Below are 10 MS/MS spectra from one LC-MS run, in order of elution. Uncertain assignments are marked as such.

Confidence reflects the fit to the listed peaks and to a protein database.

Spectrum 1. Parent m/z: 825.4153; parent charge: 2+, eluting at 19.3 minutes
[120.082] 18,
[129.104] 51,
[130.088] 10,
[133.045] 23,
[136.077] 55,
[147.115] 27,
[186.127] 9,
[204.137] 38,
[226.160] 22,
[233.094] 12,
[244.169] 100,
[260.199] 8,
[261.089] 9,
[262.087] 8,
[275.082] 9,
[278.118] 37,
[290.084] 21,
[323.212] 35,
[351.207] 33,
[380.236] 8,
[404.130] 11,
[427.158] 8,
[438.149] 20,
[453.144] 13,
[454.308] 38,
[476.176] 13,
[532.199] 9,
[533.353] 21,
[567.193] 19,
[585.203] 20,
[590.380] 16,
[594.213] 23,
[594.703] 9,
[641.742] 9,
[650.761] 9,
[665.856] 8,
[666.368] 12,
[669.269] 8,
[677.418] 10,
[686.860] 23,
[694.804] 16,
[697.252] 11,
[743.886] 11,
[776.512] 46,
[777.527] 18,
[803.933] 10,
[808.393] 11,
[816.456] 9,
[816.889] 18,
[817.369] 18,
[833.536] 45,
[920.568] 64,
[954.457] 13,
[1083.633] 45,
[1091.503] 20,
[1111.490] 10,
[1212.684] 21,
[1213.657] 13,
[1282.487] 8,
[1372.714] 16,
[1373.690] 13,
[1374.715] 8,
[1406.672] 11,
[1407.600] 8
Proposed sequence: YNC(cam)EYSGPPKPLPK (confident, 99%)
Calculated monoisotopic mass: 1648.7919 Da
Matched intensity: 62%
Bonds covered: 10 of 13
Neutral mass: 1648.816 Da
Fragment assignments: {"y(1)-H2O": 129.104, "y(1)-NH3": 130.088, "imm(C(cam))": 133.045, "imm(Y)": 136.077, "y(1)": 147.115, "y(2)-H2O": 226.160, "y(2)": 244.169, "b(2)-NH3": 261.089, "int C(cam)E-CO": 262.087, "b(2)": 278.118, "int C(cam)E": 290.084, "int PPK": 323.212, "int GPPK": 380.236, "int NC(cam)E": 404.130, "b(3)": 438.149, "y(4)": 454.308, "int PPKPL": 533.353, "b(4)": 567.193, "y(12)²⁺": 686.860, "y(13)²⁺": 743.886, "y(7)": 776.512, "y(8)": 833.536, "y(9)": 920.568, "y(10)": 1083.633, "y(11)": 1212.684, "y(12)": 1372.714, "b(12)": 1406.672}

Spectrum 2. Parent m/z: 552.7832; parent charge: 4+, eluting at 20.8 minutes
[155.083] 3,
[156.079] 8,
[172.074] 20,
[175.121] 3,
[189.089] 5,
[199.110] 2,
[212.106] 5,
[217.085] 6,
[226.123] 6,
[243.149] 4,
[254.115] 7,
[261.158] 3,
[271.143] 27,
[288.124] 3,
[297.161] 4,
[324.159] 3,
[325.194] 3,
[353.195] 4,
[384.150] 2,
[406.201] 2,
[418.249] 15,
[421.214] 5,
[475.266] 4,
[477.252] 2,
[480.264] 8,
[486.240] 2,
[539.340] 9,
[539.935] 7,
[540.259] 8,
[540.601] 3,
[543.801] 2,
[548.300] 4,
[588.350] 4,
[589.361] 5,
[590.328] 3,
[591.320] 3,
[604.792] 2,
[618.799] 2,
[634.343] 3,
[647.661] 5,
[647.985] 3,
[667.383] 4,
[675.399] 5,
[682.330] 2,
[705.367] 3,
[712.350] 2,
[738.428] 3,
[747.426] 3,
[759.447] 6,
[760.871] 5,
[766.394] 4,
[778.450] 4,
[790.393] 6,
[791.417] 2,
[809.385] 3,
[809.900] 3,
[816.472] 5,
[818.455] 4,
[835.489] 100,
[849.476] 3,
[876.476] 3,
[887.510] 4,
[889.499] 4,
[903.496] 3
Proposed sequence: LGPPPEPPGGLC(cam)HGHPQPQVH (probable, 90%)
Calculated monoisotopic mass: 2207.0694 Da
Matched intensity: 12%
Bonds covered: 7 of 20
Neutral mass: 2207.104 Da
Fragment assignments: {"y(1)": 156.079, "y(6)²⁺": 353.195, "y(4)": 480.264, "y(15)³⁺": 539.935, "b(6)": 591.320, "y(18)³⁺": 647.661, "y(6)": 705.367, "y(13)²⁺": 712.350, "y(14)²⁺": 760.871, "y(15)²⁺": 809.385}

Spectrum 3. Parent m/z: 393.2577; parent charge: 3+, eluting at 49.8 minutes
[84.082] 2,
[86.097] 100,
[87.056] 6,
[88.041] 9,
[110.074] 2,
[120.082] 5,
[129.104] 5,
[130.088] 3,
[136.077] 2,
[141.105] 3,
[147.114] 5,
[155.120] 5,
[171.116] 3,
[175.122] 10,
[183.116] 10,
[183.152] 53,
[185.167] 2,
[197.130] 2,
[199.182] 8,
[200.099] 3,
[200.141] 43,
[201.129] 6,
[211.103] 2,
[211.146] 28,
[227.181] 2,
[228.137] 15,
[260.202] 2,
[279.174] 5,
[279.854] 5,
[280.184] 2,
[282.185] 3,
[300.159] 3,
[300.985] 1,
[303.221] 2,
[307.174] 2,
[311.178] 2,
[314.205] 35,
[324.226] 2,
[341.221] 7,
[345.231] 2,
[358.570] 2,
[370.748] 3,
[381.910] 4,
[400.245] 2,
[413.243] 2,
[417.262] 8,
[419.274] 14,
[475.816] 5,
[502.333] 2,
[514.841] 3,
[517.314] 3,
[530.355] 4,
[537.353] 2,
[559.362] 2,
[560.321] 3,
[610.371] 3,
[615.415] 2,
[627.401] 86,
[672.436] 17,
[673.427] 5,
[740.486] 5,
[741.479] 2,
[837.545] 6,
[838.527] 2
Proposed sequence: VLQQIRVPPK (likely, 75%) / VQLQIRVPPK (unlikely, 5%) / anything else (unlikely, 20%)
These differ by one swap of neighbours.
Neutral mass: 1176.751 Da
Fragment assignments (first sequence): {"imm(K-NH3)": 84.082, "imm(L/I)": 86.097, "y(1)-H2O": 129.104, "y(1)-NH3": 130.088, "y(1)": 147.114, "y(3)²⁺": 171.116, "a(2)": 185.167, "y(7)³⁺": 279.854, "b(3)": 341.221, "b(7)²⁺": 419.274, "b(7)": 837.545}

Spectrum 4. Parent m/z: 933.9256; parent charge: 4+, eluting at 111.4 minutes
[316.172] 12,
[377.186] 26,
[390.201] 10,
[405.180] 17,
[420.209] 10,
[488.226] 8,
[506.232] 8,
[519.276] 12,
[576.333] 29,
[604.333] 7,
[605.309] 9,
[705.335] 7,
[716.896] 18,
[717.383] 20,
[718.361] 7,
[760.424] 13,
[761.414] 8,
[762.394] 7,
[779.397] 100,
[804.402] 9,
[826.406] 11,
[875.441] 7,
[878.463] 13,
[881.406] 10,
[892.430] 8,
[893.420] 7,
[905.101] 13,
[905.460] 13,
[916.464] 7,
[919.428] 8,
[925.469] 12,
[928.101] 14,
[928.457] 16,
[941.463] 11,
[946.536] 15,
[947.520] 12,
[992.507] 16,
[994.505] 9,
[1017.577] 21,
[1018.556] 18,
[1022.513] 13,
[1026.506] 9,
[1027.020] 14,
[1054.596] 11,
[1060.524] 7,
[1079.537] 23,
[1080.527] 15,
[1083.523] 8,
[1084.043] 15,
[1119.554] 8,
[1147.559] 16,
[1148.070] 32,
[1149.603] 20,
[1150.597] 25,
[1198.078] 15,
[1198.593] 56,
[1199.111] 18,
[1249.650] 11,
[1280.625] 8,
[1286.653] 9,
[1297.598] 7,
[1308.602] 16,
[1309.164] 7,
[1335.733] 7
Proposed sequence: AIMMASQSLMC(cam)GHQDVMVAGGMESMSNVPYVMNR (possible, 60%) / anything else (possible, 40%)
Neutral mass: 3731.673 Da
Fragment assignments: {"b(3)": 316.172, "y(6)²⁺": 390.201, "y(3)": 420.209, "y(4)": 519.276, "y(6)": 779.397, "y(7)": 878.463, "y(8)": 992.507, "y(9)": 1079.537, "y(11)": 1297.598}

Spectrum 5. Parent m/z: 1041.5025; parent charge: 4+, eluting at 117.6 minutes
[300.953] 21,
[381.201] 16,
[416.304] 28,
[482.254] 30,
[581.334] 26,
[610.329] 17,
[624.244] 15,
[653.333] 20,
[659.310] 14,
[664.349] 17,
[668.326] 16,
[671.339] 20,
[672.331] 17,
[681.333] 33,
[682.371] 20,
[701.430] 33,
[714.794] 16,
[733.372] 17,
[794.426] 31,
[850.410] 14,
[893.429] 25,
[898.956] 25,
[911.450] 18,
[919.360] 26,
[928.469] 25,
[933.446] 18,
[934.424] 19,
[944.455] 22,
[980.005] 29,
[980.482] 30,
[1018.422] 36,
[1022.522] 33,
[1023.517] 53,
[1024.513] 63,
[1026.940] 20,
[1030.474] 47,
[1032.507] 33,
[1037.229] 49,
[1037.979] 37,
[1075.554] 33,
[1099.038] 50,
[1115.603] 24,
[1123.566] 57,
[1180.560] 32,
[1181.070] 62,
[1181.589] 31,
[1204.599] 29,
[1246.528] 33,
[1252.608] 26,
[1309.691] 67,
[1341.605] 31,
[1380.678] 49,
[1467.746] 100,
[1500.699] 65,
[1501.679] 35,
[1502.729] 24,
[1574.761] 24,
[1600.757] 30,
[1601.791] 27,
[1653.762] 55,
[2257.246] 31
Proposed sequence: RDDSNESDVVESLDEIYHTGTFAQIHEMQDLGDKLR (probable, 90%)
Calculated monoisotopic mass: 4161.9185 Da
Matched intensity: 22%
Bonds covered: 10 of 35
Neutral mass: 4161.981 Da
Fragment assignments: {"y(3)": 416.304, "y(11)²⁺": 671.339, "y(6)": 701.430, "y(17)²⁺": 980.005, "b(9)": 1018.422, "parent-NH3⁴⁺": 1037.229, "y(9)": 1075.554, "y(19)²⁺": 1099.038, "y(20)²⁺": 1180.560, "y(20)²⁺+i": 1181.070, "y(10)": 1204.599, "b(11)": 1246.528}

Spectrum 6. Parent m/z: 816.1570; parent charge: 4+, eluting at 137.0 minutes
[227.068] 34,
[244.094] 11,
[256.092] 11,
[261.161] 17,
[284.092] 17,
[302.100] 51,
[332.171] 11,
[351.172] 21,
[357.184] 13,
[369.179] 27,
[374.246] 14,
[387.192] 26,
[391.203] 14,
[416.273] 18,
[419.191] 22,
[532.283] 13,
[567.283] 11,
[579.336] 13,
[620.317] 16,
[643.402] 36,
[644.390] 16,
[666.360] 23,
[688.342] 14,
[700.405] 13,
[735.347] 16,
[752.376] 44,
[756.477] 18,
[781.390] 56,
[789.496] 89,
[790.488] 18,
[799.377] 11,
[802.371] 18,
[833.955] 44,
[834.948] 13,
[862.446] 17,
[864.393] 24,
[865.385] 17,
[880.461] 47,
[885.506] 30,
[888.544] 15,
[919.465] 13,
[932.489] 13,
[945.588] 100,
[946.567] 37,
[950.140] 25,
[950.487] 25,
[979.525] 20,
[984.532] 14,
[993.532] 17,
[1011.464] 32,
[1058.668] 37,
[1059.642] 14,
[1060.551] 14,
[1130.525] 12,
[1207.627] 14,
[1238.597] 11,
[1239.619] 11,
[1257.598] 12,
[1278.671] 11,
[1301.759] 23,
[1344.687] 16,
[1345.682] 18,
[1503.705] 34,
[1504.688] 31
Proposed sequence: EDGLPTGYLFVWHKDPPANLFEDMDLNK (probable, 90%)
Calculated monoisotopic mass: 3260.5489 Da
Matched intensity: 20%
Bonds covered: 9 of 27
Neutral mass: 3260.599 Da
Fragment assignments: {"b(2)-H2O": 227.068, "y(2)": 261.161, "b(3)-H2O": 284.092, "b(3)": 302.100, "y(3)": 374.246, "int PTGYL": 532.283, "y(5)": 620.317, "y(6)": 735.347, "y(13)²⁺": 752.376, "y(7)": 864.393, "b(16)-H2O²⁺": 919.465, "y(8)": 1011.464, "y(10)": 1238.597}
Likely interfering peptide: SMLDQLGVPLYAVVK, charge 2, m/z 816.97; its peaks: b(3) 332.171, b(6) 688.342, y(7) 789.496, y(9) 945.588

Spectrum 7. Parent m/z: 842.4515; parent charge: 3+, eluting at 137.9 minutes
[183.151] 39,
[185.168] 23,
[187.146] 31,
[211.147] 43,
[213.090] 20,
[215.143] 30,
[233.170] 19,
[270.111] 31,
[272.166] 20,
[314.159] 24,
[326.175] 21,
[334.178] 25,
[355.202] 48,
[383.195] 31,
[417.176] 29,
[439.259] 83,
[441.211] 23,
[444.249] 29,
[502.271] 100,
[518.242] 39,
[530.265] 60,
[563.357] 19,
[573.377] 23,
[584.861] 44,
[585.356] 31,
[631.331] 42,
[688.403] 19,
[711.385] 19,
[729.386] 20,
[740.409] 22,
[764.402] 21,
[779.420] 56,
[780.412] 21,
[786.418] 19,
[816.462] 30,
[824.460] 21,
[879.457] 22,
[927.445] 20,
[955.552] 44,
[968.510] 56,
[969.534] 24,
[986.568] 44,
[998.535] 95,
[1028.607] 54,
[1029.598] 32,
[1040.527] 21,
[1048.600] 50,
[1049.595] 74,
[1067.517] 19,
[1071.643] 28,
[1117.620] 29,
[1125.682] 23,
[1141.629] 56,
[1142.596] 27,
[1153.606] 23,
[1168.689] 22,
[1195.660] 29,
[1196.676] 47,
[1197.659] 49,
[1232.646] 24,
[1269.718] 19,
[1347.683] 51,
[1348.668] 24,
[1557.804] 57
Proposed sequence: FPDGIPLLDPIDDMGIQDQGLKK (confident, 99%)
Calculated monoisotopic mass: 2524.2883 Da
Matched intensity: 40%
Bonds covered: 11 of 22
Neutral mass: 2524.333 Da
Fragment assignments: {"int PDG": 270.111, "int LDP": 326.175, "int PDGI": 383.195, "b(4)": 417.176, "int PLLD": 439.259, "a(5)": 502.271, "b(5)": 530.265, "y(5)": 573.377, "y(6)": 688.403, "b(7)": 740.409, "y(14)²⁺": 779.420, "y(7)": 816.462, "b(9)": 968.510, "y(9)-NH3": 969.534, "y(9)": 986.568, "y(18)²⁺": 998.535, "y(10)": 1117.620, "y(11)": 1232.646, "y(12)": 1347.683, "y(14)": 1557.804}

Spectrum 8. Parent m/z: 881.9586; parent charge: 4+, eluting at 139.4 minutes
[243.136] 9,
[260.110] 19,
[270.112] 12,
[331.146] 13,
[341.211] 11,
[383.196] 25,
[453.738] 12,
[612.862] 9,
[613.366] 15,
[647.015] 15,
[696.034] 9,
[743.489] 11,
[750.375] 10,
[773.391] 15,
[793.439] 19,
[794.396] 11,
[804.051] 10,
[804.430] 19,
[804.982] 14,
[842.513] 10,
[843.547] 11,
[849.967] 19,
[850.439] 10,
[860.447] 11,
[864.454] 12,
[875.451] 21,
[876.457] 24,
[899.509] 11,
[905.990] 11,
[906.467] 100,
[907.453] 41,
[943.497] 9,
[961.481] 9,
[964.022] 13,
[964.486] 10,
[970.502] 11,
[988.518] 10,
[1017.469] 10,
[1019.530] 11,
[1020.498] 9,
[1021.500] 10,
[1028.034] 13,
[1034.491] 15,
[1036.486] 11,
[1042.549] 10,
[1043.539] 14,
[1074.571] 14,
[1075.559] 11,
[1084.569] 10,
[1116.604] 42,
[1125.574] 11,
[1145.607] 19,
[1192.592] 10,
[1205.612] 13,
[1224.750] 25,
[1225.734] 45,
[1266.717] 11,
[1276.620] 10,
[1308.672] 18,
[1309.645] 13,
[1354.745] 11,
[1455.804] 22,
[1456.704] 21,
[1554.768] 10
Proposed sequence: LVIGHNMLLDVMHTVHQFYC(cam)PLPADLSEFK (probable, 90%)
Calculated monoisotopic mass: 3523.7455 Da
Matched intensity: 25%
Bonds covered: 8 of 29
Neutral mass: 3523.805 Da
Fragment assignments: {"y(8)²⁺": 453.738, "b(17)³⁺": 647.015, "b(18)³⁺": 696.034, "b(19)³⁺": 750.375, "b(16)²⁺": 905.990, "y(8)": 906.467, "b(17)-NH3²⁺": 961.481, "y(24)³⁺": 964.486, "y(9)": 1019.530, "b(18)²⁺": 1043.539, "y(10)": 1116.604, "y(11)": 1276.620}

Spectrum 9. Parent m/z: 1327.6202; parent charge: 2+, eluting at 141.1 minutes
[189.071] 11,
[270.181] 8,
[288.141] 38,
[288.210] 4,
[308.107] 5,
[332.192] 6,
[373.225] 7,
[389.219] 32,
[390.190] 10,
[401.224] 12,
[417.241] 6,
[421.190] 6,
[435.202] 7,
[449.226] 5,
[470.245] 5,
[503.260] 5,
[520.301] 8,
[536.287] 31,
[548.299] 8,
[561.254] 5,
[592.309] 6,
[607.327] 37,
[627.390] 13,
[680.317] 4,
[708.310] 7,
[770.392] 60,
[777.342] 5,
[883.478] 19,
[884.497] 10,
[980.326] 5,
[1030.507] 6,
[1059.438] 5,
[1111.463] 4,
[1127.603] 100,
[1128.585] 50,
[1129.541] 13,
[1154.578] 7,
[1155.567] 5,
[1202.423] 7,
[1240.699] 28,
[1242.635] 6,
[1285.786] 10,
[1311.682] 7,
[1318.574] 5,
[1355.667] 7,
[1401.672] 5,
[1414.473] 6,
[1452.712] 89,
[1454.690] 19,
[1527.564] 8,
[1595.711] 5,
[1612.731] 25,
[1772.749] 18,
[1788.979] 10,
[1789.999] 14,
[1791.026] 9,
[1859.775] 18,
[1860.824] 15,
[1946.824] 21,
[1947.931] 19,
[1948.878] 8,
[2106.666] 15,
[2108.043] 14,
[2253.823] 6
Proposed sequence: MGVLFC(cam)SSC(cam)C(cam)PDLPFIYAFGGQK (confident, 99%)
Calculated monoisotopic mass: 2653.1837 Da
Matched intensity: 41%
Bonds covered: 12 of 22
Neutral mass: 2653.226 Da
Fragment assignments: {"b(2)": 189.071, "b(3)": 288.141, "y(3)": 332.192, "y(4)": 389.219, "b(4)": 401.224, "a(5)": 520.301, "y(5)": 536.287, "b(5)": 548.299, "y(6)": 607.327, "y(7)": 770.392, "b(7)-H2O": 777.342, "y(8)": 883.478, "y(10)": 1127.603, "y(11)": 1240.699}

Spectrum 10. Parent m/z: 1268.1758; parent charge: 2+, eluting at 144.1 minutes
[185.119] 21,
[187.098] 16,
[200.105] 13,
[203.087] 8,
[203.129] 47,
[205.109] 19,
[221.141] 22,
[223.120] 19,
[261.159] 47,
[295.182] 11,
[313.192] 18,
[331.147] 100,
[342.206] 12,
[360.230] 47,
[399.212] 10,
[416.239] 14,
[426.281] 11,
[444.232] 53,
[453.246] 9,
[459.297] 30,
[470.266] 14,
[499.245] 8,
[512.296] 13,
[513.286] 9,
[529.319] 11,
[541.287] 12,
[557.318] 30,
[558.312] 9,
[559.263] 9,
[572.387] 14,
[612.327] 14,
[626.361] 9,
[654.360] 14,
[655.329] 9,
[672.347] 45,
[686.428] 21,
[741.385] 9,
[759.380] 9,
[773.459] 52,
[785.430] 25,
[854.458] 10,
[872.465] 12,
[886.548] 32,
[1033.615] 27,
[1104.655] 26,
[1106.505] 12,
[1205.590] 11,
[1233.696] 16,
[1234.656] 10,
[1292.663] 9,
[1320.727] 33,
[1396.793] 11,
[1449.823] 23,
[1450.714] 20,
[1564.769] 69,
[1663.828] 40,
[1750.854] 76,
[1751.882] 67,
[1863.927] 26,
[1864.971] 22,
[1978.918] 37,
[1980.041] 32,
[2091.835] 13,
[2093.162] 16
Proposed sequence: MAQLLDLSVDESEAFLSNLVVNK (confident, 99%)
Calculated monoisotopic mass: 2534.2938 Da
Matched intensity: 47%
Bonds covered: 18 of 22
Neutral mass: 2534.337 Da
Fragment assignments: {"int AQ": 200.105, "b(2)": 203.087, "y(2)": 261.159, "int AQL": 313.192, "b(3)": 331.147, "int LLD": 342.206, "y(3)": 360.230, "a(4)": 416.239, "b(4)": 444.232, "y(4)": 459.297, "int QLLD": 470.266, "a(5)": 529.319, "b(5)": 557.318, "y(5)": 572.387, "b(6)": 672.347, "y(6)": 686.428, "y(7)": 773.459, "b(7)": 785.430, "b(8)-H2O": 854.458, "b(8)": 872.465, "y(8)": 886.548, "y(9)": 1033.615, "y(10)": 1104.655, "y(11)": 1233.696, "y(12)": 1320.727}

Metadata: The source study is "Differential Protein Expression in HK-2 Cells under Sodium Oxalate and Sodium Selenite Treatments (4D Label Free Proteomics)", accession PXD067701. Origin (species): Homo sapiens. Digestion: trypsin. Mass spectrometer Q Exactive, fragmentation HCD.